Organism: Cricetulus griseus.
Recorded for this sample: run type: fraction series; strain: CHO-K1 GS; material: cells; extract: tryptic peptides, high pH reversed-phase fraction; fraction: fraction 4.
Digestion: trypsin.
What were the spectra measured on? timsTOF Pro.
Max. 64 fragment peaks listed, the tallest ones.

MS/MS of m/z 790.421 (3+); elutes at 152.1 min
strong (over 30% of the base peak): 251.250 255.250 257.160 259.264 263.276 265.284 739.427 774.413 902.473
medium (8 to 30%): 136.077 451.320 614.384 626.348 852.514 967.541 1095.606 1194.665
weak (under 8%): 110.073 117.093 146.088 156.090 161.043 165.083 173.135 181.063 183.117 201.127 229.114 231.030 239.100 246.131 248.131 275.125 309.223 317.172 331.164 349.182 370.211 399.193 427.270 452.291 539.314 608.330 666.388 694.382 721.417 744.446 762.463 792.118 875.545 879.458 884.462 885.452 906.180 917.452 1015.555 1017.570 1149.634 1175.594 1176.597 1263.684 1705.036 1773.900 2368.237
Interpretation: (+304.21)-FSSILDQVC(+57.02)IQC(+57.02)YK(+304.21)
Assignment confidence: near certain
Lower-ranked matches: none close
Molecular formula: C93[13C]14H171N21[15N]4O30S2 | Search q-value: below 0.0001 | Order not shown by the fragments: F1-S2
Annotation:
Imm-Y	136.077
y1	451.320
b2	539.314
b3-H2O	608.330
y2	614.384
b3	626.348
b4-H2O	721.417
b4	739.427
y3	774.413
b5	852.514
y4-H2O	884.462
y4-NH3	885.452
y4	902.473
b6	967.541
y5	1015.555
b7	1095.606
y6	1175.594
b8	1194.665